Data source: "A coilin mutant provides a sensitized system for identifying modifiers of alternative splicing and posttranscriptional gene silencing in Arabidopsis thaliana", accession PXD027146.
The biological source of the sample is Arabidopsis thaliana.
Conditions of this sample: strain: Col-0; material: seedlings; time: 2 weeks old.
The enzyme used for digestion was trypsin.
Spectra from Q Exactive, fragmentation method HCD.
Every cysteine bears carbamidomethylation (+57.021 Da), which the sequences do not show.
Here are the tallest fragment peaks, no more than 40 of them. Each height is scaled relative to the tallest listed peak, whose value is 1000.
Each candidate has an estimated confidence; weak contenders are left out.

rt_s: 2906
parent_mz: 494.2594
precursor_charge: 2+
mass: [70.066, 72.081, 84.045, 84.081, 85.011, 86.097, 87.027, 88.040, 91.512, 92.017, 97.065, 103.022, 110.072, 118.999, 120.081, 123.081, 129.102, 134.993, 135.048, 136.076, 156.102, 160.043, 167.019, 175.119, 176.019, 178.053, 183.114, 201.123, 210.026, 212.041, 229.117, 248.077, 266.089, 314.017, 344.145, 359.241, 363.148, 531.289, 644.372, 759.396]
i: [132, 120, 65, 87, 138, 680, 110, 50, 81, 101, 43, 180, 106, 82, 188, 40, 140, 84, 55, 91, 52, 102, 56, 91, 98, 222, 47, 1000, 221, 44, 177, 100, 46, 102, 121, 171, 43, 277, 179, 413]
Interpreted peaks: 201.123 = a2; 86.097 = immonium L/I; 759.396 = y7; 531.289 = y5; 644.372 = y6; 229.117 = b2; 359.241 = y3; 344.145 = b3; 175.119 = y1; 88.040 = a1
Possible sequences:
- DLDLGDIAR: low, 50%
- DIDLGDIAR: low, 50%
These differ only by I and L, which have the same mass.